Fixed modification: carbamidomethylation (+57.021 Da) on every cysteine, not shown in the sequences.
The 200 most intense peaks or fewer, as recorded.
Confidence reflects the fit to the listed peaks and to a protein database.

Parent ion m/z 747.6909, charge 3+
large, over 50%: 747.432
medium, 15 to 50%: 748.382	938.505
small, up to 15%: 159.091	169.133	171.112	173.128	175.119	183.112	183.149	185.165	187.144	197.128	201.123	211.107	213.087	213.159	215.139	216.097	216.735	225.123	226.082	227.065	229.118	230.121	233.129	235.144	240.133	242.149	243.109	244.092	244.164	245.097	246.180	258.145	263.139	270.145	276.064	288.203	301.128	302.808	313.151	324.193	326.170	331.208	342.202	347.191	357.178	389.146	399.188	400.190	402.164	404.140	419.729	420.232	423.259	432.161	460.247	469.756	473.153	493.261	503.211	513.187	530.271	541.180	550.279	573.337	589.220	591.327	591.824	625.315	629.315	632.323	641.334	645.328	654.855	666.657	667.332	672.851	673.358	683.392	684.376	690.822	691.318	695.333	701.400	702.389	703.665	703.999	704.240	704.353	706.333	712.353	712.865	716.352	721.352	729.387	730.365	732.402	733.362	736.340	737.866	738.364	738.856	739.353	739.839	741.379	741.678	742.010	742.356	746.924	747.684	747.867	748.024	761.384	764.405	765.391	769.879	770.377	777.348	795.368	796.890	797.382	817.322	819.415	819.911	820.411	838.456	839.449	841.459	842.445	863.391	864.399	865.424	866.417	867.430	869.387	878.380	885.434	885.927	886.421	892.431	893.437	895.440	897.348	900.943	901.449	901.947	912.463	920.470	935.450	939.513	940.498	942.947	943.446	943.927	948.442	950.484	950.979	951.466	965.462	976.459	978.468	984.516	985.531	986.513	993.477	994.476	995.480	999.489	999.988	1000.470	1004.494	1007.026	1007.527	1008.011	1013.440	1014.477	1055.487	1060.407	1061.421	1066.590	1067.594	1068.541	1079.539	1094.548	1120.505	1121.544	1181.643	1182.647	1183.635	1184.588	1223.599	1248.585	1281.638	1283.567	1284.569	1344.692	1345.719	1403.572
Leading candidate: DQIDCQHYPVFHQLEGVR [0.99]
Mods: only the fixed ones
Mass error: +3.4 ppm
Intensity explained: 23%
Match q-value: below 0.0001
From protein: Phenylalanine--tRNA ligase, mitochondrial (Fars2, Q99M01)
Species: Mus musculus
Observed mass: 2240.051 Da
Order not fixed by the main ion series: D1-Q2, C5-Q6, P9-V10, G16-V17
Explained peaks: 175.119 = y1; 216.097 = a2; 226.082 = b2-H2O; 227.065 = b2-NH3; 244.092 = b2; 245.097 = b2 isotope; 331.208 = y3; 342.202 = y6-H2O 2+; 357.178 = b3; 389.146 = internal-IDC; 419.729 = y7 2+; 420.232 = y7 2+ isotope; 460.247 = y4; 493.261 = y8 2+; 541.180 = internal-DCQH; 573.337 = y5; 589.220 = internal-CQHY; 591.327 = y10 2+; 591.824 = y10 2+ isotope; 666.657 = y16 3+; 672.851 = y11 2+; 673.358 = y11 2+ isotope; 683.392 = y6-H2O; 684.376 = y6-NH3; 701.400 = y6; 741.379 = y12 2+; 741.678 = parent-H2O 3+; 742.010 = parent-H2O 3+ isotope; 747.684 = parent 3+; 748.024 = parent 3+ isotope; 796.890 = y13-NH3 2+; 838.456 = y7; 885.434 = y14 2+; 897.348 = b7; 942.947 = y15 2+; 943.446 = y15 2+ isotope; 985.531 = y8; 999.489 = y16 2+; 999.988 = y16 2+ isotope; 1060.407 = b8; 1066.590 = y9-H2O; 1067.594 = y9-H2O isotope; 1181.643 = y10; 1182.647 = y10 isotope; 1344.692 = y11

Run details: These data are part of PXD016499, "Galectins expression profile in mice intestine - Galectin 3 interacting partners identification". The biological material was derived from Mus musculus. Sample details: strain: C57BL/6; material: jejunum enterocytes. The protease here was trypsin. Precursor fragmentation: HCD.